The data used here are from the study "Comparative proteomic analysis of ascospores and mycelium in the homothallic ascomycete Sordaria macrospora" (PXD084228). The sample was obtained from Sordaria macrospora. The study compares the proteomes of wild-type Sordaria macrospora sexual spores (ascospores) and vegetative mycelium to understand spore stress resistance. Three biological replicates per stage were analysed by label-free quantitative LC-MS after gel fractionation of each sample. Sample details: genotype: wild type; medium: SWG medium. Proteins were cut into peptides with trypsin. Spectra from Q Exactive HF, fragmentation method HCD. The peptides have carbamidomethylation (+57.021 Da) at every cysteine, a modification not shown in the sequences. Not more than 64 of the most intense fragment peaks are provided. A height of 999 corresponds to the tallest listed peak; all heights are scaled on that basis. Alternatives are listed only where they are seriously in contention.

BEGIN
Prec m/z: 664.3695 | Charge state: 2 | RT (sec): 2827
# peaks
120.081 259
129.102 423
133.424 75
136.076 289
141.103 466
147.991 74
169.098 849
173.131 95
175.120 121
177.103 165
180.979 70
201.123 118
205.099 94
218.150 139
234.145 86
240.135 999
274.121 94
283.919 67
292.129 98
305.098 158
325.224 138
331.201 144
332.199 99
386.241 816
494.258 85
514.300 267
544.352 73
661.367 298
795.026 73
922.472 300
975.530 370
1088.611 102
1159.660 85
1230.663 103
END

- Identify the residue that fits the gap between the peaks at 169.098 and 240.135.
  The separation is 71.037, consistent with alanine (A) at residue mass 71.037.

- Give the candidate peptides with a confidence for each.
  PAALSNLFGAPAAK (prob. 99%)

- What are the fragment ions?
  218.150 = y2 +AK, 386.241 = y4 +PA, 514.300 = y6 +GA, 661.367 = y7 +F, 975.530 = y10 +SNL, 1088.611 = y11 +L, 1159.660 = y12 +A, 169.098 = b2 +PA, 240.135 = b3 +A, 129.102 = y1-H2O, 201.123 = y2-NH3, 141.103 = a2, 177.103 = internal FG-CO, 205.099 = internal FG, 120.081 = Imm-F

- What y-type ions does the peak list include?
  y2, y4, y6, y7, y10, y11 and y12.